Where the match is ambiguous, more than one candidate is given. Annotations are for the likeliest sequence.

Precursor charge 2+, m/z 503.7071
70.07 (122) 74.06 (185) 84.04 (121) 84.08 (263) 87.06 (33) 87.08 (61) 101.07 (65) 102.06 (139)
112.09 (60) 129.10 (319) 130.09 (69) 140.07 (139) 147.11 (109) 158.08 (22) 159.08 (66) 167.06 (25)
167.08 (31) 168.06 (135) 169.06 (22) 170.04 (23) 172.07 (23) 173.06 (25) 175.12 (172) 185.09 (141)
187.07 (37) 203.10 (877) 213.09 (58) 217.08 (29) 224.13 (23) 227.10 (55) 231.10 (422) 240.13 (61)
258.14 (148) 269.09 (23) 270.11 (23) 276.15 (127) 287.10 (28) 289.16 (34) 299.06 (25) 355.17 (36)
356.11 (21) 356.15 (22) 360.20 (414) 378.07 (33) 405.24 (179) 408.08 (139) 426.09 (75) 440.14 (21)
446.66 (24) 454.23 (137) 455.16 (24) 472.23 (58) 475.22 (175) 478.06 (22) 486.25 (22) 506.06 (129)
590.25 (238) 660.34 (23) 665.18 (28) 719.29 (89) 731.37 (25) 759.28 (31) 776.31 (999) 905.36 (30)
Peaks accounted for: 175.12 -> y1, 360.20 -> y3, 475.22 -> y4, 590.25 -> y5, 719.29 -> y6, 776.31 -> y7, 905.36 -> y8, 231.10 -> b2, 759.28 -> y7-NH3, 213.09 -> b2-H2O, 270.11 -> b3-H2O, 74.06 -> a1, 203.10 -> a2, 159.08 -> int EG-CO, 169.06 -> int EG-H2O, 173.06 -> int DG, 187.07 -> int EG, 84.04 -> E-H2O immonium, 101.07 -> Q immonium, 102.06 -> E immonium, 112.09 -> R-NH3 immonium
Possible identities:
  TEGEDDGQR (prob. 99%)
Elemental formula: C37H59N13O20; Calculated mass: 1005.3999 Da; Explained intensity: 58%; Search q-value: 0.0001; Protein: cAMP-dependent protein kinase inhibitor alpha (Pkia, P63249); Location: 50-58; Neutral mass: 1005.400 Da; Stretches of unproven order: G7-Q8

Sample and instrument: The study's record names Macaca mulatta and Rattus norvegicus. The protein sample was treated with trypsin for digestion. The data come from Q Exactive.